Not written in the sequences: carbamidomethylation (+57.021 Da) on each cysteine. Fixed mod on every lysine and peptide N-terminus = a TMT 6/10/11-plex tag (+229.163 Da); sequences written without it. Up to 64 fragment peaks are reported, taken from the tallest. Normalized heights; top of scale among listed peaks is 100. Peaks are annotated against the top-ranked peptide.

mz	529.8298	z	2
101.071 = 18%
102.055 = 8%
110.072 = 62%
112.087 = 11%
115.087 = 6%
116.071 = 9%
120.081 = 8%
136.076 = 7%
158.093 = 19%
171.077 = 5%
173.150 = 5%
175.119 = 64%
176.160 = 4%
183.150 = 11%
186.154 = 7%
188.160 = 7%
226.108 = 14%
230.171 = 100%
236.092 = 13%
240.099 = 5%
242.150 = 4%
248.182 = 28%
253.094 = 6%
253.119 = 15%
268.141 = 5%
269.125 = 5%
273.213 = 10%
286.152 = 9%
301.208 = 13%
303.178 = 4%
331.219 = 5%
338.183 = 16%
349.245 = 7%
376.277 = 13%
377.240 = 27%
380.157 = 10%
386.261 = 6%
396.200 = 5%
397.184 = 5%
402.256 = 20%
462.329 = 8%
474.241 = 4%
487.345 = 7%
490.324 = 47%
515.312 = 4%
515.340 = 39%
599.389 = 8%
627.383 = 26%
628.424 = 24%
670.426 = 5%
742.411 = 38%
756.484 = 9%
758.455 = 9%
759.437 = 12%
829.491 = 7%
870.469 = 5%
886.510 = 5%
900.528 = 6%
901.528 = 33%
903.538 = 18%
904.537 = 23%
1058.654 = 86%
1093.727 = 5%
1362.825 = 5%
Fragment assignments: 101.07 = imm Q, 112.09 = imm R-NH3, 158.09 = y1-NH3, 175.12 = y1, 230.17 = tag ion, 273.21 = a1, 286.15 = y2-NH3, 301.21 = b1, 303.18 = y2, 402.26 = b2, 487.35 = a3, 515.34 = b3, 628.42 = b4, 756.48 = b5, 758.46 = y6, 1058.65 = prec
Top hit: ATLLQQR
Reliability: 0.98
Modifications: only the fixed ones; Formula: C43[13C]4H84N13[15N]O13; Error: +0.3 ppm; Matched intensity: 43%; From protein: Proliferation marker protein Ki-67 (MKI67, P46013); Location: 911-917; Protein's organism: Homo sapiens; Neutral mass: 1057.645 Da; Residues the ladder does not order: none

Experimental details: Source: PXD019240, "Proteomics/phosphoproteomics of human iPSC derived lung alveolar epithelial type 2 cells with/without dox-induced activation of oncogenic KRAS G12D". The sample was obtained from Homo sapiens. Sample conditions: strain: iPSC line with NKX2-1 GFP and SFTPC tdTomato reporters; material: iPSC-derived alveolar epithelial type 2 cells; genotype: doxycycline-inducible KRAS G12D in AAVS1; extract: whole proteome; tmt mix: doxycycline vs vehicle. Protein digestion was performed with trypsin. The peptides were measured on Q Exactive HF-X. Peaks come from MaxQuant's processed lists, in which most multiply charged fragments are given as 1+.